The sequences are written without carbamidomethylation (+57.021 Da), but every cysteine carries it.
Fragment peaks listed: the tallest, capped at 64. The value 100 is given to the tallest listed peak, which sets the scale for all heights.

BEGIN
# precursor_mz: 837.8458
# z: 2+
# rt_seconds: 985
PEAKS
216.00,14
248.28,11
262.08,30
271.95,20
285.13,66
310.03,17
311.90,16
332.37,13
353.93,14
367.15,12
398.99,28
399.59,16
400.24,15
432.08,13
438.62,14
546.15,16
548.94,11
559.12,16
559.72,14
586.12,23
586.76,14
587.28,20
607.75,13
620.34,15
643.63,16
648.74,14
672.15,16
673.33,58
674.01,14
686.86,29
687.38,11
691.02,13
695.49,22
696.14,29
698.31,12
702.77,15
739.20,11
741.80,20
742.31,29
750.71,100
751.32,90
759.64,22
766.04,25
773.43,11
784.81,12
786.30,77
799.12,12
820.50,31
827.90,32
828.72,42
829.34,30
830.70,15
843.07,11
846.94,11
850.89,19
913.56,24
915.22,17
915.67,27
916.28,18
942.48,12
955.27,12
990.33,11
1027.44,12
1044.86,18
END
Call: GVQCEGEEINCHDK (0.99)
Modified residues: only the fixed ones
Elemental formula: C65H103N21O27S2
Precursor error: -0.2 ppm
Share of listed intensity explained: 26%
Bonds covered: 7 of 13
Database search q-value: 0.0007
From protein: Non-SMC condensin I complex, subunit G (Ncapg, E9PWG6)
Measured neutral mass: 1673.677 Da
Order taken from the database: G1-Q3, C4-E7, D13-K14
Peak labels:
y(2)	262.08
b(3)	285.13
y(3)	398.99
a(5)	546.15
y(4)	559.12
y(5)	673.33
b(7)-18	742.31
y(6)	786.30
p-18^2	828.72
y(7)	915.22

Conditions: Organism(s): Mus musculus. Protein digestion was performed with trypsin. Acquisition: HCD on Orbitrap Eclipse. Fragment m/z values are accurate only to about 0.5.